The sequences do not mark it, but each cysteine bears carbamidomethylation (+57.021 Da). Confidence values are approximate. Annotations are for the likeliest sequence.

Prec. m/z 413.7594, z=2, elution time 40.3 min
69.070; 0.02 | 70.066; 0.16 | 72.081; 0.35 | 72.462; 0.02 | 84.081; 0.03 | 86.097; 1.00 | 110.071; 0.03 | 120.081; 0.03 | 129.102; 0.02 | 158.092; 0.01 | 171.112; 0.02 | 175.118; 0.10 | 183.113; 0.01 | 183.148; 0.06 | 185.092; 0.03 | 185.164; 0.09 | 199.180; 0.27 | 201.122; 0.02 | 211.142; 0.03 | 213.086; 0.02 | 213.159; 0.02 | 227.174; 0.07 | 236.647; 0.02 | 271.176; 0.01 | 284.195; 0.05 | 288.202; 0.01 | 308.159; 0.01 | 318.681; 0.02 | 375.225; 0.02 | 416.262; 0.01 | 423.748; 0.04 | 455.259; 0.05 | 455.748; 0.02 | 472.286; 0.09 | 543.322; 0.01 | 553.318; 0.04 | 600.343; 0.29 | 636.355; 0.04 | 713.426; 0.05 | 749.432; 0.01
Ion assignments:
mz,ion
70.066,imm. P
86.097,imm. L/I
158.092,y1-NH3
171.112,internal-LG
175.118,y1
183.113,internal-SL-H2O
185.092,internal-PS
199.180,a2
201.122,internal-SL
227.174,b2
236.647,y4++
271.176,y2-NH3
284.195,b3
288.202,y2
455.259,y4-NH3
472.286,y4
543.322,y5
600.343,y6
713.426,y7
Interpretation: ILGAPSLR, 0.99
PTMs: none
Error: -3.6 ppm
Intensity explained: 71%
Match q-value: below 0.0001
Source protein: Aspartate-semialdehyde dehydrogenase (asd, A0A0K2G9M1)
Protein positions: 227-234
Species: Nitrospira moscoviensis
Precursor neutral mass: 825.504 Da

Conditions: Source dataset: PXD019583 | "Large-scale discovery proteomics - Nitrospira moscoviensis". The specimen is from Nitrospira moscoviensis. Digestion enzyme: trypsin. Run on Q Exactive.